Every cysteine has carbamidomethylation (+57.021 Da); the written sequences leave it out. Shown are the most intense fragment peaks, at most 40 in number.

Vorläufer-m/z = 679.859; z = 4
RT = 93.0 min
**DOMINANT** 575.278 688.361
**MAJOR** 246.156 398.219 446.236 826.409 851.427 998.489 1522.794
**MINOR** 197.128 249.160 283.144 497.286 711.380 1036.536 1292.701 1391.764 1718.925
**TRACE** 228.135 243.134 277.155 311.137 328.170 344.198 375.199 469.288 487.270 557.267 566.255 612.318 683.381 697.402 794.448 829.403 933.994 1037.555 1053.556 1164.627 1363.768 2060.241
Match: IFHVDVDPLKQVMPVFYLEAEAR, probability 99%
Formula: C127H194N30O34S | Cleavages seen: 17 of 22 | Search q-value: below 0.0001 | From protein: Pyruvate decarboxylase (SMACR_04539, A0A8S8ZR47) | Precursor neutral mass: 2715.407 Da | Order not fixed by the main ion series: I1-H3, P8-L9, P14-V15, A22-R23
Fragment annotation: 197.128 PV internal, 228.135 QV internal, 243.134 LE internal, 246.156 y2, 249.160 YL-CO internal, 277.155 YL internal, 283.144 FY-CO internal, 311.137 FY internal, 328.170 VMP internal, 344.198 PVF internal, 375.199 y3, 398.219 b3, 446.236 y4, 469.288 a4, 487.270 KQVM internal, 497.286 b4, 557.267 y5-H2O, 575.278 y5, 612.318 b5, 688.361 y6, 697.402 PLKQVM internal, 711.380 b6, 826.409 b7, 851.427 y7, 998.489 y8, 1036.536 b9, 1164.627 b10, 1292.701 b11, 1363.768 a12, 1391.764 b12, 1522.794 b13, 1718.925 b15

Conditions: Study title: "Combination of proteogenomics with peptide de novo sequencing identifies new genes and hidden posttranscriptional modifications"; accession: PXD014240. Species sampled: Sordaria macrospora. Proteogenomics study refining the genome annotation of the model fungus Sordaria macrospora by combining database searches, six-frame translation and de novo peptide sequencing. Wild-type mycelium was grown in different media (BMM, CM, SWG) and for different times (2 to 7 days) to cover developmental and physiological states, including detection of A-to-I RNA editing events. Conditions of this sample: strain: R19027 (wild type); genotype: wild type; genome: PRJNA391581; material: mycelium; time: 7 days; medium: BMM liquid medium; method: trypsin digestion, pH 8. The proteins were cleaved with trypsin.